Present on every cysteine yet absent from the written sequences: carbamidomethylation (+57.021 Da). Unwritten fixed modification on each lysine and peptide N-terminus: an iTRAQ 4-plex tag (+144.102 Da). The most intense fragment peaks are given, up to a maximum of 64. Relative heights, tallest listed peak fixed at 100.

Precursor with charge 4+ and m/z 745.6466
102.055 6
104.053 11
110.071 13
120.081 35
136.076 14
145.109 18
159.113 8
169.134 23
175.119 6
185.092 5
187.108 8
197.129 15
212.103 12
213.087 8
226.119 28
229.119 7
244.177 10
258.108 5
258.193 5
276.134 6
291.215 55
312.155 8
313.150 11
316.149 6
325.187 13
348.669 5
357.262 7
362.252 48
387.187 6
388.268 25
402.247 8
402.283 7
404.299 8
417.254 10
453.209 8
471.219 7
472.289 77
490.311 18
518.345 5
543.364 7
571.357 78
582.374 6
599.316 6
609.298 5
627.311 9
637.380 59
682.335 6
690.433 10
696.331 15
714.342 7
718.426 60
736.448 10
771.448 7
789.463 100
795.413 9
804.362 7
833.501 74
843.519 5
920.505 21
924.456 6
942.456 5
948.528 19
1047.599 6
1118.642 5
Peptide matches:
* VIDVFAMPQSGTGVSVEAVDPVFQAK, very high, 99%
PTMs: only the fixed ones; Bond coverage: 16 of 25; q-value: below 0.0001; From protein: 26S proteasome non-ATPase regulatory subunit 14 (Psmd14, O35593); Organism: Mus musculus
Ions assigned:
291.215 y1
362.252 y2
490.311 y3
637.380 y4
736.448 y5
833.501 y6
417.254 y6^2+
948.528 y7
1047.599 y8
1118.642 y9
244.177 b1
357.262 b2
472.289 b3
571.357 b4
718.426 b5
789.463 b6
920.505 b7
771.448 b6-H2O
543.364 a4
690.433 a5
159.113 internal VS-CO
169.134 internal PV-CO
185.092 internal DP-CO
187.108 internal VS
197.129 internal PV
213.087 internal DP
226.119 internal PQ
229.119 internal ID
276.134 internal FQ
312.155 internal VDP
313.150 internal PQS
316.149 internal SVE
387.187 internal SVEA
471.219 internal PQSGT
102.055 immonium E
104.053 immonium M
120.081 immonium F
145.109 cleaved tag

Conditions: Sample from Mus musculus. The sample: material: sperm; itraq mix: Cmtm4 knockout and wild type. The peptides come from proteins digested with trypsin. Instrument: Q Exactive.